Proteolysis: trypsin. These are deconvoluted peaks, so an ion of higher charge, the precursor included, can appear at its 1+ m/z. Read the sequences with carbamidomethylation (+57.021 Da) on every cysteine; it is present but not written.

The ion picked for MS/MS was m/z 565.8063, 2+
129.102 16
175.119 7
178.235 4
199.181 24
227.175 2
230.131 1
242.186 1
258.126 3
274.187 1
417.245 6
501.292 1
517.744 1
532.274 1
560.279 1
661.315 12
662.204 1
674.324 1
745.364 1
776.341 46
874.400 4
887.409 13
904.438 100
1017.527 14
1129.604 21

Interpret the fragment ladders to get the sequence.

The precursor, m/z 565.8063 with charge state 2+, has neutral mass 1129.598 Da.

y ladder from the C-terminus, baseline water + proton = 19.018:
y1 175.119: +156.101 = R
y3 417.245: +242.126 = possibly E + L/I, or K + N
y4 532.274: +115.029 = D
y5 661.315: +129.041 = E
y6 776.341: +115.026 = D
y7 904.438: +128.097 = K
y8 1017.527: +113.089 = L/I
Subtracting the last y ion from MH+: 113.08 = L/I

Combined: LLKDED<gap 242.126>R. These steps give only the mass of each gap. I and L are not distinguished.

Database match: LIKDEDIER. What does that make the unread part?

Gap 242.126 -> IE (242.127)
Total: 1129.598 Da calculated, 1129.598 Da from the precursor.

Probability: 99%
Assigned peaks: {"y1": 175.119, "y3": 417.245, "y4": 532.274, "y5": 661.315, "y6": 776.341, "y7": 904.438, "y8": 1017.527, "b2": 227.175, "y4-NH3 2+": 258.126, "y7-NH3": 887.409, "a2": 199.181, "IK internal": 242.186}